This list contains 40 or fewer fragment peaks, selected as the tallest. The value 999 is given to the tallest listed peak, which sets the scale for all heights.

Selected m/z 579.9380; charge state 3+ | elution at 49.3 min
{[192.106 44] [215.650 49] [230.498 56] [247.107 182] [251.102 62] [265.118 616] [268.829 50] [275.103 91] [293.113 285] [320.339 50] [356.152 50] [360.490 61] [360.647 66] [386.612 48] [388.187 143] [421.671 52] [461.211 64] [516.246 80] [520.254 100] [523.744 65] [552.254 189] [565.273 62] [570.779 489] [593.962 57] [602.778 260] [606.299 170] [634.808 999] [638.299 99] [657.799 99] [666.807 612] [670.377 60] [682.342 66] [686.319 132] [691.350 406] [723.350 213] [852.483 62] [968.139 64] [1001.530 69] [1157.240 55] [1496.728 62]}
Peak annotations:
- 265.118: a2
- 275.103: b2-H2O
- 293.113: b2
- 388.187: b3-H2O
- 461.211: y5
- 516.246: b5-H2O
- 520.254: y11-CH4SO^2
- 523.744: y10^2
- 552.254: y11^2
- 570.779: y12-CH4SO^2
- 602.778: y12^2
- 606.299: y13-CH4SO^2
- 634.808: y14-CH4SO^2
- 638.299: y13^2
- 657.799: y14-H2O^2
- 666.807: y14^2
- 686.319: y7
- 691.350: y15-CH4SO^2
- 723.350: y15^2
Possible peptides:
  EYLGATGGM[+15.9949]RPQGGGDR [0.99]
PTMs: oxidation on M9 | Calculated monoisotopic mass: 1736.7900 Da | Precursor mass error: +1.2 ppm | Bonds covered: 8 of 16 | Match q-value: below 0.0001 | Protein: Protease IV (sppA, Q8KBY8) | Organism: Chlorobaculum tepidum | Observed mass: 1736.792 Da | Stretches of unproven order: E1-Y2, G8-R10, P11-Q12, G13-R17

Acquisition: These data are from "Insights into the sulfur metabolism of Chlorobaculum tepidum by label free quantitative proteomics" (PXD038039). This one is from Chlorobaculum tepidum TLS. Sample details: material: whole cell lysate; time: 40 hours post incubation. The peptides result from digestion with trypsin. Peptides were fragmented with HCD.